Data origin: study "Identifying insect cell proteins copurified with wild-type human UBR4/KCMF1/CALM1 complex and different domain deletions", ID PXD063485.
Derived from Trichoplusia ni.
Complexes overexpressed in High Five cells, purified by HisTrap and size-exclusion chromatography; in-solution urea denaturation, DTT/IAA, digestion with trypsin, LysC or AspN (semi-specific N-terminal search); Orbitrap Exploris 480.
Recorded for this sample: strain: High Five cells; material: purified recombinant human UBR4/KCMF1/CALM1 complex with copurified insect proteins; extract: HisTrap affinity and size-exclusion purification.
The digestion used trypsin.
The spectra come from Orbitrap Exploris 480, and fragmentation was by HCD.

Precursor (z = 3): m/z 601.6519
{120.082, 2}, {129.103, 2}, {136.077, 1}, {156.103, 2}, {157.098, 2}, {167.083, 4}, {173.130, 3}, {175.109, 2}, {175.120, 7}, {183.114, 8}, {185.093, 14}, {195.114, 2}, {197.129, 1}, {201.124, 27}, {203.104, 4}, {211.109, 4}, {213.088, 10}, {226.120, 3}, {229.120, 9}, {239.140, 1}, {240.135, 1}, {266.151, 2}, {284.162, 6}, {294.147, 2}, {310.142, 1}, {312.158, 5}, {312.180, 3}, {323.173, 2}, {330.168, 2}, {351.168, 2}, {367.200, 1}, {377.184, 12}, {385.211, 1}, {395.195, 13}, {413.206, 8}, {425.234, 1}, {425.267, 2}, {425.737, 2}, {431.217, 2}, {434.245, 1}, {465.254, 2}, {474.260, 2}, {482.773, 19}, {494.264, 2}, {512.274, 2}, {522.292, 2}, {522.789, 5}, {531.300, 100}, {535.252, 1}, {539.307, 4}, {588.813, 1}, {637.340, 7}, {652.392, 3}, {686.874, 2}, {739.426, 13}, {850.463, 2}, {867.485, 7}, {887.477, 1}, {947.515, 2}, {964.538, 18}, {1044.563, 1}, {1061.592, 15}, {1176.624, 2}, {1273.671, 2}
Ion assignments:
175.120	y1
312.180	y2
425.267	y3
539.307	y4
652.392	y5
739.426	y6
867.485	y7
434.245	y7++
964.538	y8
482.773	y8++
1061.592	y9
531.300	y9++
1176.624	y10
588.813	y10++
1273.671	y11
637.340	y11++
686.874	y12++
229.120	b2
330.168	b3
431.217	b4
850.463	y7-NH3
425.737	y7-NH3++
947.515	y8-NH3
474.260	y8-NH3++
1044.563	y9-NH3
522.292	y9-H2O++
522.789	y9-NH3++
211.109	b2-H2O
312.158	b3-H2O
413.206	b4-H2O
512.274	b5-H2O
201.124	a2
175.109	int. TT-CO
185.093	int. PD-CO
195.114	int. PP
197.129	int. VP
203.104	int. TT
213.088	int. PD
226.120	int. PQ
310.142	int. PDP
323.173	int. PPQ
535.252	int. PDPPQ
Proposed peptide: EVTTVPDPPQSLNLHR
Conf.: 0.99
Alternatives: -
PTMs: none; Molecular formula: C78H127N23O26; Precursor mass error: +0.9 ppm; Explained intensity: 82%; Residues the ladder does not order: E1-V2